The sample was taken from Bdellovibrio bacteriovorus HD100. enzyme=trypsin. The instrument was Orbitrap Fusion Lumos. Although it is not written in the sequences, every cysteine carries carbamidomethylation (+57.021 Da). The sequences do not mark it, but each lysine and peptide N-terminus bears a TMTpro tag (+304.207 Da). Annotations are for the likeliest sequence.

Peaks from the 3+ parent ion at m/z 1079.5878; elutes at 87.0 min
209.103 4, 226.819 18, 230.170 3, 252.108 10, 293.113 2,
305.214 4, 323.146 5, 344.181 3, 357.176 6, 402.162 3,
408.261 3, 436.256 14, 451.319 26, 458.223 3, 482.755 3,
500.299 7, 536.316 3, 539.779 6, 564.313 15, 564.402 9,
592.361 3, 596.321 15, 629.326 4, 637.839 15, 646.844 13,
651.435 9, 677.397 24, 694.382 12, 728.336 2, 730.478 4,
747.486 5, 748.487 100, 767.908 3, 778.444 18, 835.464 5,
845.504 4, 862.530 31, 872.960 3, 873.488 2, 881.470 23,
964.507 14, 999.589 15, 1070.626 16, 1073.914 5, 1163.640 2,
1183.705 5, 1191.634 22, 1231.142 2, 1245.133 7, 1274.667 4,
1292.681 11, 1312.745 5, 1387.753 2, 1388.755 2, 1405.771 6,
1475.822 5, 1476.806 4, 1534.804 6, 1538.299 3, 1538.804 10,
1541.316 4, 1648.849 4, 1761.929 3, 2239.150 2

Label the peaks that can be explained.
451.319: y1 +K
564.402: y2 +I
651.435: y3 +S
748.487: y4 +P
862.530: y5 +N
999.589: y6 +H
500.299: y6++
1070.626: y7 +A
1183.705: y8 +I
592.361: y8++
1312.745: y9 +E
1475.822: y10 +Y
436.256: b1 +M
564.313: b2 +Q
677.397: b3 +I
778.444: b4 +T
835.464: b5 +G
964.507: b6 +E
1191.634: b8 +NI
1292.681: b9 +T
1405.771: b10 +L
1534.804: b11 +E
1648.849: b12 +N
1761.929: b13 +L
1245.133: b19++
730.478: y4-H2O
845.504: y5-NH3
1274.667: b9-H2O
1387.753: b10-H2O
408.261: a1
536.316: a2
1163.640: a8
1073.914: p-NH3+++
209.103: int(AH)
252.108: int(HN)
293.113: int(YE)
323.146: int(AHN)
344.181: int(TLE)
357.176: int(ENI)
402.162: int(TGEN)
458.223: int(ENIT)
305.214: tag ion
1388.755: b10-H2O isotope

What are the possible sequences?
1. MQITGENITLENLYEIAHNPSIK [99%]

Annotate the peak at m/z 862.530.
Peak m/z 862.530 -> y5: the last 5 residues (NPSIK), charge 1+.

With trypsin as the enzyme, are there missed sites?
There are none.

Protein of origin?
Histidine ammonia-lyase (hutH, Q6MJM1), residues 1 to 23.